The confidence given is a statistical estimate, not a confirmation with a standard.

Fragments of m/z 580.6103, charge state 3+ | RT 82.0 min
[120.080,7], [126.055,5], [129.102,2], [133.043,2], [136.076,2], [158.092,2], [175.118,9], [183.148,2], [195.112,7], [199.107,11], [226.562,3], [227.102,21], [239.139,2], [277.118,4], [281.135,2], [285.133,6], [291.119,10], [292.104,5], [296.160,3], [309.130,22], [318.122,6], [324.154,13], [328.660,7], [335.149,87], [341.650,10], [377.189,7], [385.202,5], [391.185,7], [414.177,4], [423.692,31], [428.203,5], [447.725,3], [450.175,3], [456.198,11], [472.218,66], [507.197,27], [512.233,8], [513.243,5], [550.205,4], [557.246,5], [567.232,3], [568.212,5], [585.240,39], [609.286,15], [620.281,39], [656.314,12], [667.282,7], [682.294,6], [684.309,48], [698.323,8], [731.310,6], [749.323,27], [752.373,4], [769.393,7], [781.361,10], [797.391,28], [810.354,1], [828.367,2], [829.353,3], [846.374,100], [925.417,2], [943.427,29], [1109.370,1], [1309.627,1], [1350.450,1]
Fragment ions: [(175.118, "y1"), (335.149, "y2"), (450.175, "y3"), (507.197, "y4"), (620.281, "y5"), (749.323, "y6"), (846.374, "y7"), (423.692, "y7++"), (943.427, "y8"), (472.218, "y8++"), (309.130, "b3"), (456.198, "b4"), (585.240, "b5"), (684.309, "b6"), (797.391, "b7"), (447.725, "b8++"), (158.092, "y1-NH3"), (318.122, "y2-NH3"), (731.310, "y6-H2O"), (828.367, "y7-H2O"), (829.353, "y7-NH3"), (925.417, "y8-H2O"), (291.119, "b3-H2O"), (292.104, "b3-NH3"), (567.232, "b5-H2O"), (568.212, "b5-NH3"), (667.282, "b6-NH3"), (281.135, "a3"), (428.203, "a4"), (557.246, "a5"), (656.314, "a6"), (769.393, "a7"), (195.112, "int(PP)"), (199.107, "int(PE-CO)"), (227.102, "int(PE)"), (277.118, "int(FE)"), (285.133, "int(HF)"), (324.154, "int(PPE)"), (414.177, "int(HFE)"), (512.233, "int(PELGD)"), (513.243, "int(HFEV)"), (609.286, "int(PPELGD)"), (120.080, "Imm-F"), (133.043, "Imm-C(cam)")]
Rank 1: GNHFEVLPPELGDC(cam)R (prob. 99%)
Modified residues: carbamidomethylation on C14
Calculated mass: 1738.8097 Da
Matched intensity: 89%
Bonds covered: 12 of 14
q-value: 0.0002
From protein: Volume-regulated anion channel subunit LRRC8C (Lrrc8c, Q8R502)
Position in protein: 761-775
Measured neutral mass: 1738.809 Da
Residues the ladder does not order: G1-H3

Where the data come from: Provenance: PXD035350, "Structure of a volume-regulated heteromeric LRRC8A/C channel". Species listed for the study: Homo sapiens and Mus musculus. The peptides come from proteins digested with trypsin. What were the spectra measured on? Orbitrap Exploris 480.